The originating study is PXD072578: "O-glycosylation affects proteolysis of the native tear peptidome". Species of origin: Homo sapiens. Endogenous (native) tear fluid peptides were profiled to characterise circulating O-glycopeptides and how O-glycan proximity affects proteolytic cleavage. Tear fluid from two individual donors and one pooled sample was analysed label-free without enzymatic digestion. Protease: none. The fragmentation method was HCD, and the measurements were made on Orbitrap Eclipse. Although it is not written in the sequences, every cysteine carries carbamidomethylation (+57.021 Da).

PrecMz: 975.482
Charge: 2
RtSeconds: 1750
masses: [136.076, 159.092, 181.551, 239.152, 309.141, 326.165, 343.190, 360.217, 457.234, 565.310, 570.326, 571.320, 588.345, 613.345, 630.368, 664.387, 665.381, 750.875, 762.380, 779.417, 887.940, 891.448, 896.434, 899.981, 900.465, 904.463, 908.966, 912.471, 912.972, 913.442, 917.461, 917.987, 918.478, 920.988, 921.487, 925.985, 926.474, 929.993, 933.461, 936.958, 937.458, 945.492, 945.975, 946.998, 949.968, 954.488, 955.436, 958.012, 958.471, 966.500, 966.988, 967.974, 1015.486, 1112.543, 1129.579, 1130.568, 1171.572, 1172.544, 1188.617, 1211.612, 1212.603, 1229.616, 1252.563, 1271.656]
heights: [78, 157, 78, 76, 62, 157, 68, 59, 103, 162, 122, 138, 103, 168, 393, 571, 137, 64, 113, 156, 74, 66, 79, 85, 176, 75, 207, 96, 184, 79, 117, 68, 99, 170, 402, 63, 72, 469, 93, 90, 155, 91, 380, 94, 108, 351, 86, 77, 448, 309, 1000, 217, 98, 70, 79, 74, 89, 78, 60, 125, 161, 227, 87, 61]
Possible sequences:
1) WRNRCQNRDVRQYV - high, 90%
Mods: only the fixed ones; Explained intensity: 32%; Protein's organism: Homo sapiens; Measured neutral mass: 1948.949 Da; Order not shown by the fragments: W1-R2, C5-N7, R11-V14
What each peak is: immonium Y 136.08, immonium W 159.09, b2-NH3 326.17, b2 343.19, b3 457.23, y4 565.31, b4 613.35, y5 664.39, y6-NH3 762.38, y6 779.42, y7-NH3 918.48, parent-H2O²⁺ 966.50, parent-NH3²⁺ 966.99, b7 1015.49, b8 1171.57